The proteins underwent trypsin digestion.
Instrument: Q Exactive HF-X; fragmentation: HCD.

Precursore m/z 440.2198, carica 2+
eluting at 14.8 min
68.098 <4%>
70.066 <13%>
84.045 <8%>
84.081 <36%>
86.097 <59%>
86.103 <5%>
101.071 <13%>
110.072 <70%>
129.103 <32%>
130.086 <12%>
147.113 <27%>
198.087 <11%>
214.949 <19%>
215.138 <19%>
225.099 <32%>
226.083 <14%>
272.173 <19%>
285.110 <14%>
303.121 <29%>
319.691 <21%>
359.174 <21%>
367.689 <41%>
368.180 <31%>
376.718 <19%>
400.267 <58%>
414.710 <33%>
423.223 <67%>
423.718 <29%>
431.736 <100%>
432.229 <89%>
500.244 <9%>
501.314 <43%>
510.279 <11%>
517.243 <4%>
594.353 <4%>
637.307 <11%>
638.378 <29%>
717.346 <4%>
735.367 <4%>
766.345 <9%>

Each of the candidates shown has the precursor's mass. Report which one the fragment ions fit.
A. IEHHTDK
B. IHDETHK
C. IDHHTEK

A fits best.

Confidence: near certain
Peak assignments: {"147.113": "y(1)", "500.244": "y(4)", "637.307": "y(5)", "766.345": "y(6)", "517.243": "b(4)", "129.103": "y(1)-H2O", "130.086": "y(1)-NH3", "215.138": "a(2)", "84.045": "immonium E-H2O", "84.081": "immonium K-NH3", "86.097": "immonium L/I", "110.072": "immonium H"}